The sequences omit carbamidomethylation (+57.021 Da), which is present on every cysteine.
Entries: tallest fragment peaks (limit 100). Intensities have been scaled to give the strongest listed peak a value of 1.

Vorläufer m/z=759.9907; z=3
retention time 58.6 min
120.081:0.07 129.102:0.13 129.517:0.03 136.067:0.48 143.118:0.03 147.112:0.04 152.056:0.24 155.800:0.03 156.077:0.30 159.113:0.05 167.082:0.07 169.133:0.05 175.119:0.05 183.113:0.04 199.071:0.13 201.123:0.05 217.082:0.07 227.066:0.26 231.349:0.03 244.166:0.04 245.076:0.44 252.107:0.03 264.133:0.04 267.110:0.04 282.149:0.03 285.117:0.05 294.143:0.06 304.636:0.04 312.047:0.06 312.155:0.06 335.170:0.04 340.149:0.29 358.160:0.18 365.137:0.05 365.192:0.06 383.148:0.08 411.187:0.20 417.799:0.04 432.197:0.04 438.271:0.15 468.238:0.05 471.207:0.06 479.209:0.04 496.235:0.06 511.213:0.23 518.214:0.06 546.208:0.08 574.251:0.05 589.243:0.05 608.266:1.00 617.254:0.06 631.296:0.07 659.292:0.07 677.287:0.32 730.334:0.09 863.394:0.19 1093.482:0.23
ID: EDLAYMNHIMVSVS[Phospho]PPEEH, probability 85%; alternatively EDLAYMNHIMVS[Phospho]VSPPEEH, probability 10%
The peaks do not settle the modification site.
PTMs: phosphorylation on S14
Precursor error: +0.9 ppm
Explained intensity: 58%
Bonds covered: 6 of 18
Organism: Homo sapiens
Cleavage: one end was not made by the enzyme
Annotation (first sequence):
y(5): 608.27
b(2): 245.08
y(6)-98: 677.29
y(1): 156.08
b(3)-18: 340.15
b(2)-18: 227.07
y(4): 511.21
b(4)-18: 411.19
y(8)-98: 863.39
b(3): 358.16
internal MNH: 383.15
internal YMNH: 546.21
a(2): 217.08
internal NHI: 365.19
internal MNHI: 496.24
b(5)-18: 574.25
y(2): 285.12
y(8)-98^2: 432.20
y(5)^2: 304.64
y(2)-18: 267.11
internal NH: 252.11

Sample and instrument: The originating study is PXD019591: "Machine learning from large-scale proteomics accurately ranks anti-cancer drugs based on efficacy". The biological source of the sample is Homo sapiens. Conditions of this sample: material: cancer cell line. Proteins were proteolysed with trypsin. The instrument in this experiment was Q Exactive Plus.